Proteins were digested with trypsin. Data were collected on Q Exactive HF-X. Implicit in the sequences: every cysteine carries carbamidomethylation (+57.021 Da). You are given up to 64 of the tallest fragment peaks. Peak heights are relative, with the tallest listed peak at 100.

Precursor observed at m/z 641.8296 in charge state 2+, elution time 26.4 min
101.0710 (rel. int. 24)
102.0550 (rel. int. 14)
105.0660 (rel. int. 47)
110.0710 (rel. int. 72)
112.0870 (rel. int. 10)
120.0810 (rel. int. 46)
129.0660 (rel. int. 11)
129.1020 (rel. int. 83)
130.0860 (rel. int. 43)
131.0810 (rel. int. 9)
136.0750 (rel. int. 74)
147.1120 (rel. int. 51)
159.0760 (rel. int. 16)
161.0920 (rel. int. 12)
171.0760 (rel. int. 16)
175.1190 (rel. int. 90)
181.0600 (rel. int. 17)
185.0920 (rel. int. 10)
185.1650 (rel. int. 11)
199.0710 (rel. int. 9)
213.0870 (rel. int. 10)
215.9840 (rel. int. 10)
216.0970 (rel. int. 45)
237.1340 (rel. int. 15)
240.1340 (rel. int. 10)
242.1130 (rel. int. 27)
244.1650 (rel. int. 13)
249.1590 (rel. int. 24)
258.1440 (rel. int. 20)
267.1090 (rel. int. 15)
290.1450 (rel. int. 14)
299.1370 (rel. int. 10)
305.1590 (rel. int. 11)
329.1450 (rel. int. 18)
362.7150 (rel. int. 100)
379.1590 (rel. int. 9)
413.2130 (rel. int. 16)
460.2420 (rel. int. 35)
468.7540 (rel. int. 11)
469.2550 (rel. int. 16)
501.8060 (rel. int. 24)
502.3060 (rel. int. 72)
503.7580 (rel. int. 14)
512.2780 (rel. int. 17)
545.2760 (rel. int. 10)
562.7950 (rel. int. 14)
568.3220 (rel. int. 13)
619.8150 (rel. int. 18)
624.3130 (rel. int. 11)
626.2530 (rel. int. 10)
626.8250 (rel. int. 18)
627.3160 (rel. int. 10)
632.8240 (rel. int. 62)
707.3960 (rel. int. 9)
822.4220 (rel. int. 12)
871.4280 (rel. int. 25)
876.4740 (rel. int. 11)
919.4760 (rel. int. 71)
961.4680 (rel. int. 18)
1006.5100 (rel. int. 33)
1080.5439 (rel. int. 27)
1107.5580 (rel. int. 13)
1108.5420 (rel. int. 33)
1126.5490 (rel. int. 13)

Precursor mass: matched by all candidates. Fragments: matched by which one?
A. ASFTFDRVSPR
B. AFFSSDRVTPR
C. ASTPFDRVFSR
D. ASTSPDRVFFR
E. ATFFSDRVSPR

D fits best. Series b and y, matched ions: 5 for A, 2 for B, 5 for C, 10 for D and 2 for E.

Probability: 99%
Peak identities: imm. R-NH3 = 112.0870 | imm. F = 120.0810 | a2 = 131.0810 | b2 = 159.0760 | y1 = 175.1190 | int SP = 185.0920 | int PD = 213.0870 | b3-H2O = 242.1130 | y2-NH3 = 305.1590 | b4-H2O = 329.1450 | y5++ = 362.7150 | y7-NH3++ = 460.2420 | y7++ = 468.7540 | y3 = 469.2550 | y8-NH3++ = 503.7580 | y8++ = 512.2780 | y9++ = 562.7950 | y4 = 568.3220 | prec-H2O++ = 632.8240 | y5-NH3 = 707.3960 | y6-NH3 = 822.4220 | y7-NH3 = 919.4760 | b9 = 961.4680 | y8-NH3 = 1006.5100 | a10 = 1080.5439 | y9-NH3 = 1107.5580 | b10 = 1108.5420